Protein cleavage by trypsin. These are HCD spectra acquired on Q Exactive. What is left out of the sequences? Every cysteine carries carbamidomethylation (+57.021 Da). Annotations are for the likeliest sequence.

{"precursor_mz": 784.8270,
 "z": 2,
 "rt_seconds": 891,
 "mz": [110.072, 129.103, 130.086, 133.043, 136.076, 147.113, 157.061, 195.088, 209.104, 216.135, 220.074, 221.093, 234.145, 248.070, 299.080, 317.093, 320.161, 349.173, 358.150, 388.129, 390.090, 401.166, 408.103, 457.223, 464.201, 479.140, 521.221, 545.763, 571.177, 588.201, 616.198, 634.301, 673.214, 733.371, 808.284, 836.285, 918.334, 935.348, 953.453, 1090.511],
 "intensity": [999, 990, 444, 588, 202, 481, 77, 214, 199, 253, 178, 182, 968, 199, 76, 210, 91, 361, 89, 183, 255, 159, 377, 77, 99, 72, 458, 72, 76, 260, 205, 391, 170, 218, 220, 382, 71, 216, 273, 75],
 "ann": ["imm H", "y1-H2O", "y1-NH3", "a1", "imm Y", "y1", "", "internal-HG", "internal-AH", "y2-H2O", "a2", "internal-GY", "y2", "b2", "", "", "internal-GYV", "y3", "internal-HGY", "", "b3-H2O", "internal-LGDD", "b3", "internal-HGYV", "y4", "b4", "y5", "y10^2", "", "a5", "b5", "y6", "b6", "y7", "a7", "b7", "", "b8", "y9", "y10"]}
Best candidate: CSCAHGYVLGDDSK
Estimated confidence: 0.99
Mods: only the fixed ones
Mass error: -0.1 ppm
Share of listed intensity explained: 94%
Precursor neutral mass: 1567.639 Da
Order not shown by the fragments: C1-S2